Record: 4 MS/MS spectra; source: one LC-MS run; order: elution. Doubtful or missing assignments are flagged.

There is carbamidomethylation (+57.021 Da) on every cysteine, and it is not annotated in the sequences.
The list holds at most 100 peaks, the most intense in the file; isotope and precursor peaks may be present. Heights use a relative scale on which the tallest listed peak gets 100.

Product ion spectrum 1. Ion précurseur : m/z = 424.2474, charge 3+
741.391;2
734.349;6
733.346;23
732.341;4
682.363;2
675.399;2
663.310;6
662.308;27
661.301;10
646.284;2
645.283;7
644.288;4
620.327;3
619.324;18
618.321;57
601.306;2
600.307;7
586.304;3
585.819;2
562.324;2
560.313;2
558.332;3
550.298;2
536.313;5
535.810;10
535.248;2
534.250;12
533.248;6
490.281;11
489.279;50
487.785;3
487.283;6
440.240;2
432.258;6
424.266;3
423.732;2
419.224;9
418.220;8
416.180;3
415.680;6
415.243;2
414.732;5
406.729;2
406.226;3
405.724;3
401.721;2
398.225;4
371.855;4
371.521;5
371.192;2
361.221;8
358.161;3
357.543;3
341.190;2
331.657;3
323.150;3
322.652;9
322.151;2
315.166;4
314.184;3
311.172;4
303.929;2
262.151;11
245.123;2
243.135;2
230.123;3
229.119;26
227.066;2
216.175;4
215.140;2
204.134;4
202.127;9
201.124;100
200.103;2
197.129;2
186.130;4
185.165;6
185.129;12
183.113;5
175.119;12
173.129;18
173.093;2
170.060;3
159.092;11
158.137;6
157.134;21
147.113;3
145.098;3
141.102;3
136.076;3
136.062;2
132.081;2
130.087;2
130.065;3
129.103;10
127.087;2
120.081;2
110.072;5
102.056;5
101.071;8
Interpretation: SLPPVVHTVHGK, probability 99%
Peak assignments: imm. H 110.072, y(1)-H2O 129.103, y(1)-NH3 130.087, y(1) 147.113, a(2) 173.129, b(2)-H2O 183.113, b(2) 201.124, b(2) isotope 202.127, y(2) 204.134, y(5)-H2O 2+ 262.151, y(3) 341.190, y(10) 3+ 357.543, y(9) 2+ 487.283, y(9) 2+ isotope 487.785, y(10) 2+ 535.810, y(10) 2+ isotope 536.313

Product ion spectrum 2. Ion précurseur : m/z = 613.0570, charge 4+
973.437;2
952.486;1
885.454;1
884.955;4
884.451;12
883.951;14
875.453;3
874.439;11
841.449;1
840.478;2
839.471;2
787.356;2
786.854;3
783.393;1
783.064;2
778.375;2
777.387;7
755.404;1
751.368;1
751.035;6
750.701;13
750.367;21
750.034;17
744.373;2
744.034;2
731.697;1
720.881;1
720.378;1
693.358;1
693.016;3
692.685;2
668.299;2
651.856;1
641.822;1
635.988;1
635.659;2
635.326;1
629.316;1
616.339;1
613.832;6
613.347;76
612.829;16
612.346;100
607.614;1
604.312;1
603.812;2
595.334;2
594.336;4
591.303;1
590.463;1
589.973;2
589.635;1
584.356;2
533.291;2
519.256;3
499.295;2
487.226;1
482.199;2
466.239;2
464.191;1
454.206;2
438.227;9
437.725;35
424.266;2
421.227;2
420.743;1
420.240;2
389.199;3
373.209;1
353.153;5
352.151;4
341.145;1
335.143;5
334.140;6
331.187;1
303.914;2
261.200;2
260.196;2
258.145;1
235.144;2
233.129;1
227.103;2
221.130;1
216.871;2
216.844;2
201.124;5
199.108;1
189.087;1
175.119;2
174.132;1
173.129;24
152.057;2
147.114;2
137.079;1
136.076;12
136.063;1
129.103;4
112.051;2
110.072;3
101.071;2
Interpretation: TVGDATHPTEHASAPRPSSQFVR with an M+1 precursor, probability 99%
Peak assignments: imm. Q 101.071, imm. H 110.072, a(2) 173.129, a(2) isotope 174.132, y(1) 175.119, b(2) 201.124, b(3) 258.145, y(16) 3+ 589.635, y(16) 3+ isotope 589.973, y(11) 2+ 616.339, y(17) 3+ 635.326, y(17) 3+ isotope 635.659, y(12) 2+ 651.856, y(19) 3+ 692.685, y(19) 3+ isotope 693.016, y(13) 2+ 720.378, y(13) 2+ isotope 720.881, y(21) 3+ 750.034, y(21) 3+ isotope 750.367, y(21) 3+ 2nd isotope 750.701, y(21) 3+ 3rd isotope 751.035, y(22) 3+ 783.064, y(22) 3+ isotope 783.393, y(16) 2+ 883.951, y(16) 2+ isotope 884.451, y(16) 2+ 2nd isotope 884.955, y(16) 2+ 3rd isotope 885.454, y(17) 2+ 952.486

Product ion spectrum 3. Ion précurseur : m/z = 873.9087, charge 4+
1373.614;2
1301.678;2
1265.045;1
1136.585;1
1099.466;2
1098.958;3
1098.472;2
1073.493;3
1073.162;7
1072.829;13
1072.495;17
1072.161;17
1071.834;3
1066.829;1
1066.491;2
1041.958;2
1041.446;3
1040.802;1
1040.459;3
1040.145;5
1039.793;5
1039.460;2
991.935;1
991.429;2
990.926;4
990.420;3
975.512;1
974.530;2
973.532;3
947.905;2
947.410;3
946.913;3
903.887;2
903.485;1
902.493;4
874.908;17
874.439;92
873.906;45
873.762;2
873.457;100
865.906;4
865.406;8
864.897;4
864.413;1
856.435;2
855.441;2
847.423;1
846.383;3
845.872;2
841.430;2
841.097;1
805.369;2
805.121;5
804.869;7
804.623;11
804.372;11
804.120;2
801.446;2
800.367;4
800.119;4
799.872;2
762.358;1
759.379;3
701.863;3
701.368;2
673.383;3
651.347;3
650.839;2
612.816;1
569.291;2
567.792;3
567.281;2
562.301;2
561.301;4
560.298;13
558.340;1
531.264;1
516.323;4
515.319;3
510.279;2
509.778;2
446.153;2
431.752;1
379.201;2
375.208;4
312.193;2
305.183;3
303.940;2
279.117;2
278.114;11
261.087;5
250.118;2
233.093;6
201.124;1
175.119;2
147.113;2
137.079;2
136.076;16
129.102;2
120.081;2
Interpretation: YNPPIIHQGFQDTSSDCCFSYATQIPCKR with an M+2 precursor, probability 80%; alternatively YNPPIIHQGFQ(deam)DTSSDCCFSYATQIPCKR with an M+1 precursor, probability 10%
Peak assignments under the best match: imm. F 120.081, imm. Y 136.076, imm. Y isotope 137.079, y(1) 175.119, a(2) 250.118, b(2)-NH3 261.087, b(2) 278.114, b(2) isotope 279.117, PPIIH internal 558.340, y(4) 560.298, y(4) isotope 561.301, y(4) 2nd isotope 562.301, y(5) 673.383, b(14) 2+ 799.872, b(14) 2+ isotope 800.367, y(6) 801.446, y(27) 4+ 804.120, y(27) 4+ isotope 804.372, y(27) 4+ 2nd isotope 804.623, y(27) 4+ 3rd isotope 804.869, y(13) 2+ 845.872, y(7) 902.493, y(15) 2+ 946.913, y(15) 2+ isotope 947.410, y(15) 2+ 2nd isotope 947.905, y(8) 973.532, y(8) isotope 974.530, y(16) 2+ 990.420, y(16) 2+ isotope 990.926, y(16) 2+ 2nd isotope 991.429, y(16) 2+ 3rd isotope 991.935, y(26) 3+ 1039.460, y(26) 3+ isotope 1039.793, y(27) 3+ 1071.834, y(27) 3+ isotope 1072.161, y(27) 3+ 2nd isotope 1072.495, y(27) 3+ 3rd isotope 1072.829, y(18) 2+ 1098.472, y(9) 1136.585

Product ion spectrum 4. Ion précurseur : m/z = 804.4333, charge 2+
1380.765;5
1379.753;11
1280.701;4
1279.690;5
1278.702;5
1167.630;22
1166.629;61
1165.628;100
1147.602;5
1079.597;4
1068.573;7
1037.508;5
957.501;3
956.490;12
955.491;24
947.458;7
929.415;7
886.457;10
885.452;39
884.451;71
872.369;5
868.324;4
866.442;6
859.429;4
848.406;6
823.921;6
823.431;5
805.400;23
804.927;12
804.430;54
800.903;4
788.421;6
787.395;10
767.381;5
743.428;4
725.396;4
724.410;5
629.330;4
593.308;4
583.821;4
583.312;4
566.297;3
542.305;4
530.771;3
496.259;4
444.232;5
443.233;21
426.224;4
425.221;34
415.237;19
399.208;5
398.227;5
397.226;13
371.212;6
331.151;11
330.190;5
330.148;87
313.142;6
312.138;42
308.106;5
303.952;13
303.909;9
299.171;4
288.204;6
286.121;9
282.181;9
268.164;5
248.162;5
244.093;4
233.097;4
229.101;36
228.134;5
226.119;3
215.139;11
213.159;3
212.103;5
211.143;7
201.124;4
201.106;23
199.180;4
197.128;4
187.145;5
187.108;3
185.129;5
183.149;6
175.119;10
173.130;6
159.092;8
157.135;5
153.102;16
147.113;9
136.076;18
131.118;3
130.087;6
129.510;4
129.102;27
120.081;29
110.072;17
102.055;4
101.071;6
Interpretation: PMTLPLAPGTSFFTK, probability 99%
Peak assignments: imm. F 120.081, y(1)-H2O 129.102, y(1)-NH3 130.087, y(1) 147.113, LA-CO internal 157.135, LP-CO internal 183.149, LA internal 185.129, TL-CO internal 187.145, TL-H2O internal 197.128, a(2) 201.106, LP internal 211.143, TL internal 215.139, APG internal 226.119, b(2) 229.101, MT internal 233.097, y(2) 248.162, PLA internal 282.181, b(3)-H2O 312.138, b(3)-H2O isotope 313.142, b(3) 330.148, b(3) isotope 331.151, a(4) 415.237, b(4)-H2O 425.221, b(4)-H2O isotope 426.224, b(4) 443.233, b(4) isotope 444.232, y(4) 542.305, y(11) 2+ 583.312, y(5) 629.330, b(7) 724.410, y(7) 787.395, p 2+ 804.430, p 2+ isotope 804.927, y(8)-H2O 866.442, y(8) 884.451, y(8) isotope 885.452, y(8) 2nd isotope 886.457, y(9) 955.491, y(9) isotope 956.490, y(9) 2nd isotope 957.501, y(10) 1068.573, y(11)-H2O 1147.602, y(11) 1165.628, y(11) isotope 1166.629, y(11) 2nd isotope 1167.630, y(12) 1278.702, y(13) 1379.753, y(13) isotope 1380.765

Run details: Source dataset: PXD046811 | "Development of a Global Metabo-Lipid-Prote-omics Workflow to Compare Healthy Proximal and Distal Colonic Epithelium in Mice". Species: Mus musculus. Sample details: genotype: wild type; health: healthy. The proteins had been digested by trypsin. MS2 spectra: HCD, acquired on Q Exactive HF-X.